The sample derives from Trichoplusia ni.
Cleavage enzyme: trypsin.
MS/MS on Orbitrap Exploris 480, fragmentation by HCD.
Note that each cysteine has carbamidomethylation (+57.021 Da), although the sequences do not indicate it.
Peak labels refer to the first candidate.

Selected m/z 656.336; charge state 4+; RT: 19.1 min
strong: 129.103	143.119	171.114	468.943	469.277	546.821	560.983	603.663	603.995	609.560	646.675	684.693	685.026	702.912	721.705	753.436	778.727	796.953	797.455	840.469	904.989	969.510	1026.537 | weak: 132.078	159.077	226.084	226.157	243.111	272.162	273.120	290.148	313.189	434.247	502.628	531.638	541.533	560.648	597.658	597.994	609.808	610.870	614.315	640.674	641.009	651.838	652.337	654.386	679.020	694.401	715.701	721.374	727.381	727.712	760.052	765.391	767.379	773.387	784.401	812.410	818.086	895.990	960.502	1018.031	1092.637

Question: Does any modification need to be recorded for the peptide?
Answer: None.

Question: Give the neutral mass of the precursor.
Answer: The value is 2621.315 Da, the product of (m/z − 1.00728) and 4.

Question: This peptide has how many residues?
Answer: Residue count: 25.

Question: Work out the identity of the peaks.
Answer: {"143.119": "a_2", "159.077": "TG internal", "171.114": "b_2", "226.157": "KP internal", "243.111": "NQ internal", "272.162": "b_3", "273.120": "TGN internal", "313.189": "PSK internal", "434.247": "y_8(2+)", "468.943": "y_13(3+)", "469.277": "y_13(3+)+i", "502.628": "y_14(3+)", "531.638": "y_15(3+)", "546.821": "y_10(2+)", "560.648": "y_16(3+)", "560.983": "y_16(3+)+i", "603.663": "y_17(3+)", "603.995": "y_17(3+)+i", "610.870": "y_11(2+)", "646.675": "y_18(3+)", "651.838": "precursor-H2O(4+)", "654.386": "y_12(2+)", "684.693": "y_19(3+)", "685.026": "y_19(3+)+i", "694.401": "y_13-NH3(2+)", "702.912": "y_13(2+)", "727.381": "y_20(3+)", "727.712": "y_20(3+)+i", "753.436": "y_14(2+)", "765.391": "b_22(3+)", "784.401": "b_23(3+)", "796.953": "y_15(2+)", "797.455": "y_15(2+)+i", "818.086": "y_23(3+)", "840.469": "y_16(2+)", "895.990": "y_17-H2O(2+)", "904.989": "y_17(2+)", "960.502": "y_18-H2O(2+)", "969.510": "y_18(2+)", "1026.537": "y_19(2+)", "1092.637": "y_10"}

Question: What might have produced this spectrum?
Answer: GLTGNQNEESSTPSKPKPTSRPGPR
Assignment confidence: 99%
Other contenders: -

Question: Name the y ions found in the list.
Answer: y8, y10, y11, y12, y13, y14, y15, y16, y17, y18, y19, y20 and y23.